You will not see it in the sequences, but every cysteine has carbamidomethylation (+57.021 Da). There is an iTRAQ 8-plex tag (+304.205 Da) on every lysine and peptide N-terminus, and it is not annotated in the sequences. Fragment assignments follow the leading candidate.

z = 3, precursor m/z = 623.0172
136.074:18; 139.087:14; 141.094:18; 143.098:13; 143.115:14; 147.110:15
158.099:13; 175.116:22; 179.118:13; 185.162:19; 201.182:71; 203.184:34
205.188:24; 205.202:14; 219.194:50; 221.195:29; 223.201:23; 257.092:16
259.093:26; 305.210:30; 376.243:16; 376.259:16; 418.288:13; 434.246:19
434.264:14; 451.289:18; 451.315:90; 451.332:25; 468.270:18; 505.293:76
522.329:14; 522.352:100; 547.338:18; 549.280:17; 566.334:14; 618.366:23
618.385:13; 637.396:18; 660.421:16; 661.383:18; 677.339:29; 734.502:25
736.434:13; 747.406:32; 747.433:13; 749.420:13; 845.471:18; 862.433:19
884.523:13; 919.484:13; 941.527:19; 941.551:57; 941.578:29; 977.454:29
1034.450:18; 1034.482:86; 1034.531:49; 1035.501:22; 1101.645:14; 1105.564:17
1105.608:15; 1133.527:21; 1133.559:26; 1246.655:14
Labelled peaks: 451.315 y1 | 522.352 y2 | 734.502 y4 | 376.243 b1 | 505.293 b2 | 618.385 b3 | 747.406 b4 | 862.433 b5 | 977.454 b6 | 1034.482 b7 | 1133.559 b8 | 1246.655 b9 | 1105.564 a8 | 305.210 tag ion
ID: AELEDDGVLVAK
Confidence: 0.90
Modified residues: only the fixed ones
Chemical formula: C68[13C]14H139N19[15N]2O27
Theoretical neutral mass: 1866.0560 Da
Mass error: -14.0 ppm
Cleavages seen: 11 of 11
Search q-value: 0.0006
From protein: Selenoprotein O (SELENOO, A0ABI7ZX50)
Location: 440-451
Taxon: Felis catus
Residues the ladder does not order: none

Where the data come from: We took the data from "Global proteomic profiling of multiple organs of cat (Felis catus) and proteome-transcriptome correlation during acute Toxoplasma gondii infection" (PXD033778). Sample organism: Felis catus. Proteins were digested with trypsin. The mass spectrometer used for acquisition was TripleTOF 5600.